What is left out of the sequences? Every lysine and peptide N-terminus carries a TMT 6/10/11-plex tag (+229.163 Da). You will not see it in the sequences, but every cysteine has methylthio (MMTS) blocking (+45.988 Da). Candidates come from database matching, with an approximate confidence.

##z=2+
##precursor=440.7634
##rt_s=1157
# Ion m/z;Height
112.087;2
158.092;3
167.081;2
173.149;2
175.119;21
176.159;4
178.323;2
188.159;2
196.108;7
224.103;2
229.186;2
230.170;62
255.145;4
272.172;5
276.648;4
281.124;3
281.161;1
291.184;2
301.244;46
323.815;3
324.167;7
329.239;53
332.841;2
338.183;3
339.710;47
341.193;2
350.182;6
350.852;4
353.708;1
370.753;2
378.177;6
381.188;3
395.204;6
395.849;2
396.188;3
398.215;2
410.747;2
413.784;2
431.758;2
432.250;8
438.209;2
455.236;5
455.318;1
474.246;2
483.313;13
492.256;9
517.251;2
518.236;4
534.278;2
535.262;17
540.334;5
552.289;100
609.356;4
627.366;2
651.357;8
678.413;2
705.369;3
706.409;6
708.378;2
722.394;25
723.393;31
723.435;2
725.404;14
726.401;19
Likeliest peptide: VPGGS[Dehydrated]PR 90%
Mods: dehydration on S5
Molecular formula: C36[13C]4H66N11[15N]O10
Calculated mass: 879.5129 Da
Mass error: -0.8 ppm
Intensity explained: 63%
Species: Mus musculus
Precursor neutral mass: 879.512 Da
Order not fixed by the main ion series: none
Assignments:
112.09,immonium R-NH3
158.09,y(1)-NH3
167.08,internal S[Dehydrated]P
175.12,y(1)
224.10,internal GS[Dehydrated]P
230.17,tag ion
255.15,y(2)-NH3
272.17,y(2)
276.65,y(6)²⁺
281.12,internal PGGS[Dehydrated]
301.24,a(1)
324.17,y(3)-NH3
329.24,b(1)
341.19,y(3)
378.18,internal PGGS[Dehydrated]P
381.19,y(4)-NH3
398.22,y(4)
431.76,prec-H2O²⁺
432.25,prec-NH3²⁺
438.21,y(5)-NH3
455.24,y(5)
455.32,a(3)
483.31,b(3)
534.28,y(6)-H2O
535.26,y(6)-NH3
540.33,b(4)
552.29,y(6)
609.36,b(5)
678.41,a(6)
706.41,b(6)

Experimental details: Origin (species): Mus musculus. The sample: strain: C57BL/6J; material: quadriceps muscle; extract: TiO2 phosphopeptide enrichment (acetyl-lysine flow-through); sex: female; mixed groups: young, aged, aged + Corylin, pooled reference. Digestion was done with trypsin. Spectra from Orbitrap Fusion Lumos.